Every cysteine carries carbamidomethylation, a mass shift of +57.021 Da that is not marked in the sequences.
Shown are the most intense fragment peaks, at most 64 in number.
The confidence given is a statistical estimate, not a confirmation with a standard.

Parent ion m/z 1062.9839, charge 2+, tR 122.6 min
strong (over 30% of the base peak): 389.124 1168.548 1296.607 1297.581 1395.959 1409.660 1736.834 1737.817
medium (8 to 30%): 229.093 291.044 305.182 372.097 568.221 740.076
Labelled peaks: 229.09 (b2), 305.18 (y3), 372.10 (b3-NH3), 389.12 (b3), 568.22 (b5-NH3), 1168.55 (y12), 1296.61 (y13), 1409.66 (y14), 1736.83 (y17)
Proposed peptide: NNCPVMIQASNGGAQFMTGK, fairly high
Mods: only the fixed ones | Molecular formula: C87H141N27O29S3 | Calculated monoisotopic mass: 2123.9551 Da | Error: -0.9 ppm | Explained intensity: 68% | Bonds covered: 6 of 19 | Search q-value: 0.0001 | Neutral mass: 2123.953 Da | Order not fixed by the main ion series: P4-M6, A9-M17, T18-K20

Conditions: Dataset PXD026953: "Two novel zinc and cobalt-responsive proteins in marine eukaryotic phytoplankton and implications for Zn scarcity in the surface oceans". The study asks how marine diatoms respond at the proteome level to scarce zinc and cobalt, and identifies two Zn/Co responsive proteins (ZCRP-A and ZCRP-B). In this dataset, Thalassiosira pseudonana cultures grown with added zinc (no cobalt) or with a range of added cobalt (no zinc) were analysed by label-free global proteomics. Sample conditions: organism: Thalassiosira pseudonana; strain: CCMP1335; material: whole cells; treatment: zinc added (no cobalt); time: log phase; medium: EDTA-buffered trace metal seawater medium. The proteins underwent trypsin digestion. The instrument used was Q Exactive.